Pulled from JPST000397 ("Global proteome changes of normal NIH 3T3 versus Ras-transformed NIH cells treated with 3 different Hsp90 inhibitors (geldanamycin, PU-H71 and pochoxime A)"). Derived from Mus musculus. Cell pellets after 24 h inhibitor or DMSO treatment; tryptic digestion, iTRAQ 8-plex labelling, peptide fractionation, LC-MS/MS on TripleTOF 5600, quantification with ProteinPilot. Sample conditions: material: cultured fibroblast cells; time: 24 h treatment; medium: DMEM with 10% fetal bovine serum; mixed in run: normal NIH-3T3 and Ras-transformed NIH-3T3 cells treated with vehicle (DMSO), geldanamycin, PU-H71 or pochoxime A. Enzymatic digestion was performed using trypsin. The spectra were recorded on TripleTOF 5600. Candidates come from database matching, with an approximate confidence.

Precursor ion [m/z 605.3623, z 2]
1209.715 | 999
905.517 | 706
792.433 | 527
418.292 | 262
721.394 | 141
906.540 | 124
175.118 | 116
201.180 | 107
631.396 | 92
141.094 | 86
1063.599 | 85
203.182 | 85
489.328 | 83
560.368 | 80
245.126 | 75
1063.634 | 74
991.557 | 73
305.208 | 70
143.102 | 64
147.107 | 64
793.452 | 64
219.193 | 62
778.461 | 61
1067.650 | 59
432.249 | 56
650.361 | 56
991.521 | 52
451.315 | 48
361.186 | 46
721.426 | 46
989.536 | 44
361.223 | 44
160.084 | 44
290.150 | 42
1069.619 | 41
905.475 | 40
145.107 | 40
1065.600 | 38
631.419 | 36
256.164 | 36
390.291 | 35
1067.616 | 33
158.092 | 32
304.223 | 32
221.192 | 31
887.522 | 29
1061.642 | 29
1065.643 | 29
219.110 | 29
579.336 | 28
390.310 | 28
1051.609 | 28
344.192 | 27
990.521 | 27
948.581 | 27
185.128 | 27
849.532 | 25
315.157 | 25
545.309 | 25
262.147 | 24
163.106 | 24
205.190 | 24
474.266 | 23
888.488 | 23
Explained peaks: {"1209.715": "precursor", "792.433": "y_8", "418.292": "b_1", "721.394": "y_7", "175.118": "y_1", "489.328": "b_2", "560.368": "b_3", "245.126": "y_2-NH3", "778.461": "b_5", "432.249": "y_4", "650.361": "y_6", "361.186": "int. AAAF", "361.223": "y_3", "290.150": "int. AAF", "631.419": "b_4", "158.092": "y_1-NH3", "579.336": "y_5", "344.192": "y_3-NH3", "948.581": "b_7", "262.147": "y_2"}
Candidates, best first:
1. (itraq8)-LAAAFAVSR, 0.99
Modified residues: an iTRAQ 8-plex tag on the N-terminus
Elemental formula: C48[13C]7H92N15[15N]O14
Monoisotopic mass: 1208.7184 Da
Cleavages seen: 8 of 8
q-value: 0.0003
Organism: Mus musculus
Measured neutral mass: 1208.710 Da
Stretches of unproven order: none